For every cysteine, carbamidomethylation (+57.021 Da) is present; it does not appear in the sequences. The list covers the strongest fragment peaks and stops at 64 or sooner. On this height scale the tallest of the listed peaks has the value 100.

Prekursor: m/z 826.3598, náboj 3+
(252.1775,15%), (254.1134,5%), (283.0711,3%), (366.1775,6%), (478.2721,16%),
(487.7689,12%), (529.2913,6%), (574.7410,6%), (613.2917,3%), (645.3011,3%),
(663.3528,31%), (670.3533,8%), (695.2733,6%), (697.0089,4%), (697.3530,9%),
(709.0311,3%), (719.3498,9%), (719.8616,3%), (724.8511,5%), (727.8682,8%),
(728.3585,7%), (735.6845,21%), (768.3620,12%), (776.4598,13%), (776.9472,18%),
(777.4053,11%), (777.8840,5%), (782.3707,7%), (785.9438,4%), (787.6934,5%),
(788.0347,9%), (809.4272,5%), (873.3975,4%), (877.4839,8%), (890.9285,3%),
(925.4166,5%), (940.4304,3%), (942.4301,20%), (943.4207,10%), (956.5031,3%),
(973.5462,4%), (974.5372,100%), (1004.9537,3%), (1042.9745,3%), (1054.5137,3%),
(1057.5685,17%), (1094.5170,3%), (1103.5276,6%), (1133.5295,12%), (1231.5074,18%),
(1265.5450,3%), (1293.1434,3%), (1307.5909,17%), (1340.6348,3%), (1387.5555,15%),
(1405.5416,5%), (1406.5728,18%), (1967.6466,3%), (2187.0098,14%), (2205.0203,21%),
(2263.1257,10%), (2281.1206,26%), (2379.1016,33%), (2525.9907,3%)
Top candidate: SSPVNNHHS[+79.9663]PGQT[+79.9663]PTLGQPEAR[+6.0201], 98%
Calculated monoisotopic mass: 2476.0629 Da | Precursor error: -2.2 ppm | Explained intensity: 38% | Stretches of unproven order: S1-H8, G11-T13, T15-L16, G17-Q18, P19-E20, A21-R22
Fragment annotation:
y9: 974.5372
y6: 663.3528
y20-H3PO4: 2205.0203
y10-H3PO4: 1057.5685
y4: 478.2721
y2: 252.1775
y9++: 487.7689
y13++: 719.3498
y13-H3PO4++: 670.3533
y8: 877.4839
y10-H3PO4++: 529.2913
b3-H2O: 254.1134
b8: 873.3975
y18-H3PO4++: 1004.9537
y12: 1340.6348

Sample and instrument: The sample derives from Homo sapiens. Digestion of the proteins employed trypsin. Measured on Q Exactive HF-X. Fragment m/z values are singly charged equivalents where a charge could be assigned, and as recorded otherwise.